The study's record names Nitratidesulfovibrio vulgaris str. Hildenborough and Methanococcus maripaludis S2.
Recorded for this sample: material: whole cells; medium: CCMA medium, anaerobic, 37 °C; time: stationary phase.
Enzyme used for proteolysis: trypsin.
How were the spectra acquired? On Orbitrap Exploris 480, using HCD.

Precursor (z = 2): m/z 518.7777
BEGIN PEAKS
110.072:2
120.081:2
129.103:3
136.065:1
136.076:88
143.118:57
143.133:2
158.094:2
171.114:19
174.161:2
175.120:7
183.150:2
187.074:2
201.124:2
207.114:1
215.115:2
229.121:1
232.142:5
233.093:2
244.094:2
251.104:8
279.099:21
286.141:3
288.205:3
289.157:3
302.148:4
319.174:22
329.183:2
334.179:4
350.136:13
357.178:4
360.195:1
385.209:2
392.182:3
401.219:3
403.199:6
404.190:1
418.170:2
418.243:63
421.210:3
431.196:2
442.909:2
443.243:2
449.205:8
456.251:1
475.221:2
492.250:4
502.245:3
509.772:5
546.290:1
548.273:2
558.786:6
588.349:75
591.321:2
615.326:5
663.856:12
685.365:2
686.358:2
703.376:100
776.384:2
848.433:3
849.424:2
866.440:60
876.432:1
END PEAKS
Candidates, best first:
1. GLYDAVVSGR (confident)
Modifications: none; Monoisotopic mass: 1035.5349 Da; Mass error: +5.7 ppm; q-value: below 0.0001; Precursor neutral mass: 1035.541 Da; Order taken from the database: G1-L2, A5-V6
Explained peaks: {"175.120": "y1", "232.142": "y2", "319.174": "y3", "418.243": "y4", "588.349": "y6", "703.376": "y7", "866.440": "y8", "171.114": "b2", "334.179": "b3", "449.205": "b4", "158.094": "y1-NH3", "215.115": "y2-NH3", "302.148": "y3-NH3", "401.219": "y4-NH3", "685.365": "y7-H2O", "848.433": "y8-H2O", "431.196": "b4-H2O", "143.118": "a2", "421.210": "a4", "509.772": "precursor-H2O^2+", "187.074": "internal-DA", "251.104": "internal-YD-CO", "279.099": "internal-YD", "286.141": "internal-DAV", "350.136": "internal-YDA", "385.209": "internal-DAVV", "392.182": "internal-LYD", "136.076": "Imm-Y"}